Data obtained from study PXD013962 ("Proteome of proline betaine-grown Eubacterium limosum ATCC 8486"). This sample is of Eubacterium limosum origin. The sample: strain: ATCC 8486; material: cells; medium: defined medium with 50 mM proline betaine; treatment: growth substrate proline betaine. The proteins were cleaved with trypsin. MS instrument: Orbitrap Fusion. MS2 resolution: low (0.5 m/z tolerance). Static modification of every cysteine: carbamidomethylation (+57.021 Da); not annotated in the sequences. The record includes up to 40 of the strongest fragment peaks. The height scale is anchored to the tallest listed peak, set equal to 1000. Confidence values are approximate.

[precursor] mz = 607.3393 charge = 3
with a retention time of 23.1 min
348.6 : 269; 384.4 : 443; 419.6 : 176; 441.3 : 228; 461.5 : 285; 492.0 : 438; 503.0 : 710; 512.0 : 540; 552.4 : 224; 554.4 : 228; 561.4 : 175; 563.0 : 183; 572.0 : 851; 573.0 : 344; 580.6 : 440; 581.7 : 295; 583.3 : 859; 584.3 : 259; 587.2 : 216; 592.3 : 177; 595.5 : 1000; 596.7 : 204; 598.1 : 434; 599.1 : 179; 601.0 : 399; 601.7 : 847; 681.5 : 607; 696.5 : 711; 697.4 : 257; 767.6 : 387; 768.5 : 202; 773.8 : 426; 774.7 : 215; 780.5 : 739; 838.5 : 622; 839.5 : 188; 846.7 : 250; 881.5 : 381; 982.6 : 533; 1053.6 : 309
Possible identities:
1. RVNVNIAATTVENYKK 0.99
Modifications: none
Formula: C79H134N24O25
Precursor mass error: +0.5 ppm
Cleavages seen: 9 of 15
Measured neutral mass: 1818.996 Da
Order not fixed by the main ion series: R1-N5, N13-Y14
Marked peaks:
552.4 y4
681.5 y5
780.5 y6
881.5 y7
982.6 y8
492.0 y8²⁺
1053.6 y9
563.0 y10²⁺
583.3 b5
696.5 b6
348.6 b6²⁺
767.6 b7
384.4 b7²⁺
838.5 b8
419.6 b8²⁺
773.8 b14²⁺
461.5 b9-H2O²⁺
561.4 b11-H2O²⁺
441.3 y7²⁺ or a4
601.7 prec-H2O³⁺
584.3 b5 M+1
697.4 b6 M+1
768.5 b7 M+1
839.5 b8 M+1